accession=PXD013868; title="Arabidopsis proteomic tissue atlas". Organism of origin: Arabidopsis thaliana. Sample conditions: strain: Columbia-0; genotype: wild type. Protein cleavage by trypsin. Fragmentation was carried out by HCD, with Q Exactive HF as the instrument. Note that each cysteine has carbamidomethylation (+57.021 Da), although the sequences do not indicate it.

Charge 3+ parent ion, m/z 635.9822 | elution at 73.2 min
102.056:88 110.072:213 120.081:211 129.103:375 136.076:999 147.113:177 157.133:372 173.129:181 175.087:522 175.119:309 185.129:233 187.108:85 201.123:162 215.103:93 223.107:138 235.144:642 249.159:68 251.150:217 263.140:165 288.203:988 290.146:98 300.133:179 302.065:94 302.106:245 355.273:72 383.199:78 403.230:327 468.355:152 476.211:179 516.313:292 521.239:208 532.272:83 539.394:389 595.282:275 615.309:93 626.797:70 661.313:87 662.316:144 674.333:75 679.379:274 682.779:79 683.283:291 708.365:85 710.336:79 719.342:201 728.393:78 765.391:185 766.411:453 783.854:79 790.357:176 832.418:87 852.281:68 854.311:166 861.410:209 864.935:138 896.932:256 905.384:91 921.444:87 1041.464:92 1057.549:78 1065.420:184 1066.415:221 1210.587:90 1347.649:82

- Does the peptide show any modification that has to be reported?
  Yes, it carries oxidation on M4.

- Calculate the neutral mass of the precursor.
  Mass (neutral) 1904.925 Da, computed as (m/z − 1.00728) × 3.

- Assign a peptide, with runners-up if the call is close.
  IANM[Oxidation]LHETDVSYLDLR
Match confidence: confident

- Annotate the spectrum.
  102.056 is imm E, 110.072 is imm H, 136.076 is imm Y, 157.133 is a2, 175.119 is y1, 185.129 is b2, 187.108 is internal VS, 215.103 is internal DV, 251.150 is internal LH, 288.203 is y2, 403.230 is y3, 516.313 is y4, 521.239 is b9^2, 532.272 is y9-H2O^2, 674.333 is y11^2, 679.379 is y5, 766.411 is y6, 861.410 is y14^2, 864.935 is y15-CH4SO^2, 896.932 is y15^2, 1041.464 is b9, 1210.587 is y10, 1347.649 is y11

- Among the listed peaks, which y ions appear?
  y1, y2, y3, y4, y5, y6, y10, y11, y14 and y15.

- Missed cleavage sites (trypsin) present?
  Zero.

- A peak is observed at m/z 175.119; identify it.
  m/z 175.119 is y1: the last residue (R), charge 1+.